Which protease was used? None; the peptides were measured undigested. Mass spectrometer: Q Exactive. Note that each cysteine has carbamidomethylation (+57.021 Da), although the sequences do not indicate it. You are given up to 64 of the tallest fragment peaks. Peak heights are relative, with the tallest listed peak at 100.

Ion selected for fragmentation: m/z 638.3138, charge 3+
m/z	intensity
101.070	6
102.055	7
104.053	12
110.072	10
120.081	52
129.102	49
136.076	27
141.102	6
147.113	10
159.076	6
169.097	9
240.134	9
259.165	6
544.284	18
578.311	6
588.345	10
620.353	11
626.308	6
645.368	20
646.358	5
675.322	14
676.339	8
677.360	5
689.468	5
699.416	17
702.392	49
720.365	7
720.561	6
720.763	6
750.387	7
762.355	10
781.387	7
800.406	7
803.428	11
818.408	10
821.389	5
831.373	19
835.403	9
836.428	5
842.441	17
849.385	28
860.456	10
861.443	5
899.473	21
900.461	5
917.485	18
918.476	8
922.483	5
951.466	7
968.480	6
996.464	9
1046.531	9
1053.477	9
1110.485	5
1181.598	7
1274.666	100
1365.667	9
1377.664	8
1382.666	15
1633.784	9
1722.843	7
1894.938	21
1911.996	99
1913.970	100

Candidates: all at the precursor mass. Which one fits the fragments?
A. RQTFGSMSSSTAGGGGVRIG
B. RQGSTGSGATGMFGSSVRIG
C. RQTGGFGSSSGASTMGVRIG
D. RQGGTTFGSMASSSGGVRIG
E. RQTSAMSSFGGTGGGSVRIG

E, that is, RQTSAMSSFGGTGGGSVRIG.

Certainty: confident
Fragment matches:
- 101.070: imm. Q
- 104.053: imm. M
- 120.081: imm. F
- 544.284: b5
- 588.345: y6
- 645.368: y7
- 675.322: b6
- 702.392: y8
- 762.355: b7
- 803.428: y9
- 821.389: a8
- 831.373: b8-H2O
- 842.441: y10-H2O
- 849.385: b8
- 860.456: y10
- 899.473: y11-H2O
- 900.461: y11-NH3
- 917.485: y11
- 996.464: b9
- 1046.531: y12-H2O
- 1053.477: b10
- 1110.485: b11